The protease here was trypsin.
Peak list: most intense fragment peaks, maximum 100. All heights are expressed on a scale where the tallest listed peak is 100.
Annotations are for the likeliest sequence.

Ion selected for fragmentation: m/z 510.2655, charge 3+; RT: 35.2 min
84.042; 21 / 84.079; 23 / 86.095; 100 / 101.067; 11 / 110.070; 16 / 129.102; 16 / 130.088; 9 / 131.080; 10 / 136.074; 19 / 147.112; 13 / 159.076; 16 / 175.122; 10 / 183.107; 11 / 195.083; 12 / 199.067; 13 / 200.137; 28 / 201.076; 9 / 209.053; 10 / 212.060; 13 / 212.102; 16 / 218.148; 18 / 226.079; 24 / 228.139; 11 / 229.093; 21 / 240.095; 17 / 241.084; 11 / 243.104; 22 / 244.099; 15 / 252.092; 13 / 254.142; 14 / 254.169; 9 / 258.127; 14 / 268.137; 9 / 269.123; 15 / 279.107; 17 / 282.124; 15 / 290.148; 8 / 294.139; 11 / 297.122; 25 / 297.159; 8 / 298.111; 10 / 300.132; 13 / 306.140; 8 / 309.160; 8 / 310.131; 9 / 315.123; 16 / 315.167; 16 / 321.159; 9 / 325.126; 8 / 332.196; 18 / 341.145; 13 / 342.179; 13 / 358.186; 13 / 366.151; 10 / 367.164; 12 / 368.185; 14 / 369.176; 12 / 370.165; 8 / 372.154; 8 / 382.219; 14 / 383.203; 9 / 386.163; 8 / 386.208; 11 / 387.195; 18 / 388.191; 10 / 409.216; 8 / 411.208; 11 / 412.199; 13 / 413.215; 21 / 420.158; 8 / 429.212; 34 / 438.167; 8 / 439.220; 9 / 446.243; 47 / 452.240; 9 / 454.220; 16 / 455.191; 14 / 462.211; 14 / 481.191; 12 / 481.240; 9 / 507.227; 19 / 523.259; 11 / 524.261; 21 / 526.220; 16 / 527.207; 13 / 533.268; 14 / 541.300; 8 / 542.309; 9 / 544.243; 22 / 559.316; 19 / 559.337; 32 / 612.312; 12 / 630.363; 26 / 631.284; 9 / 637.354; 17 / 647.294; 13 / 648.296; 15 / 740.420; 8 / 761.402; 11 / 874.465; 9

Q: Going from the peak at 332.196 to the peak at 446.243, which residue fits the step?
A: gap=114.047; residue=asparagine (N); residue mass=114.043

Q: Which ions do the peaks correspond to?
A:
ion	m/z
y1	147.112
y2	218.148
y3	332.196
y4	446.243
y5	559.316
y6	630.363
b2	159.076
b6	544.243
y1-18	129.102
y1-17	130.088
y2-18	200.137
y2-17^2	101.067
y3-17	315.167
y4-17	429.212
y5-17	542.309
b3-18	212.102
b4-18	341.145
b5-18	455.191
b6-18	526.220
b6-17	527.207
a2	131.080
NNA internal	300.132
INN internal	342.179
AENA internal	386.163
NALN internal	413.215
imm. E-18	84.042
imm. K-17	84.079
imm. L/I	86.095

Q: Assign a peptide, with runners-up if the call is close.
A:
1. ASAENALNQAINNAK, probability 90%
2. ASAENALNQALNNAK, probability 10%

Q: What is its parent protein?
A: Outer inflammatory protein OipA (BB451_04335, A0AB73QEG7, Helicobacter pylori), residues 49 to 63; it is shared, with other genes numbering 16.

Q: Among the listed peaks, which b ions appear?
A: b2 and b6.

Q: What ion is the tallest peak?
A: Assignment for m/z 86.095: imm. L/I, i.e. the immonium ion of leucine or isoleucine.

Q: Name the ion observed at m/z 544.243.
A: The m/z 544.243 peak is b6, meaning the first 6 residues (ASAENA), charge 1+.